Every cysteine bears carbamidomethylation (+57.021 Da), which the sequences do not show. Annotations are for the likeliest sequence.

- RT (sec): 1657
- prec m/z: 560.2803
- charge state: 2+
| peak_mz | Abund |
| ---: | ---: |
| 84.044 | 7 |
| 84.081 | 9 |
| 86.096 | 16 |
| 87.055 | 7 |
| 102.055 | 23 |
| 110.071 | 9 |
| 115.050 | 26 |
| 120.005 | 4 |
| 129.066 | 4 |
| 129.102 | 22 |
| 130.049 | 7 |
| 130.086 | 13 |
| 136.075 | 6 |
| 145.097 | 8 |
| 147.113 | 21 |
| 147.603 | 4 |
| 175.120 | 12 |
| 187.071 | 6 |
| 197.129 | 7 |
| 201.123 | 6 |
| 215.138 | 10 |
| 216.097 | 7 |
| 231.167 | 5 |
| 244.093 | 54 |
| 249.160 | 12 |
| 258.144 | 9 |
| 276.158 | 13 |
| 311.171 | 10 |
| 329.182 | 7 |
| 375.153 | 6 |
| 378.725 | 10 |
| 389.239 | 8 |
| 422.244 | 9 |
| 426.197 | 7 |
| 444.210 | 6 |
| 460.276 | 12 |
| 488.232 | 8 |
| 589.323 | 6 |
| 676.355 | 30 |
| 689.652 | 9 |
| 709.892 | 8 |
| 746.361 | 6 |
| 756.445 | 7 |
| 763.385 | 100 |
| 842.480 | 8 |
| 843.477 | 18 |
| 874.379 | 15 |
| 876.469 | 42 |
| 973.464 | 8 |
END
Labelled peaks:
147.113,y1 +K
276.158,y2 +E
389.239,y3 +L
460.276,y4 +A
589.323,y5 +E
676.355,y6 +S
763.385,y7 +S
876.469,y8 +L
115.050,b2 +GG
244.093,b3 +E
444.210,b5 +LS
973.464,b10
129.102,y1-H2O
130.086,y1-NH3
258.144,y2-H2O
746.361,y7-NH3
426.197,b5-H2O
87.055,a2
216.097,a3
187.071,internal GE
201.123,internal LS
375.153,internal SSEA
84.044,immonium E-H2O
84.081,immonium K-NH3
86.096,immonium L/I
102.055,immonium E
Proposed peptide: GGELSSEALEK (secure)
Calculated mass: 1118.5455 Da; Mass error: +0.5 ppm; Intensity explained: 71%; Cleavages seen: 9 of 10; Taxon: Toxoplasma gondii; Precursor neutral mass: 1118.546 Da

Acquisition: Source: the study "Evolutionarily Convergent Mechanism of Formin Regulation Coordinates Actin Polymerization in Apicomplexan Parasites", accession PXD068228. Sample organism: Toxoplasma gondii ME49. Recorded for this sample: strain: ME49; extract: in-gel tryptic digest. Protein digestion was performed with trypsin. Recorded on Orbitrap Eclipse.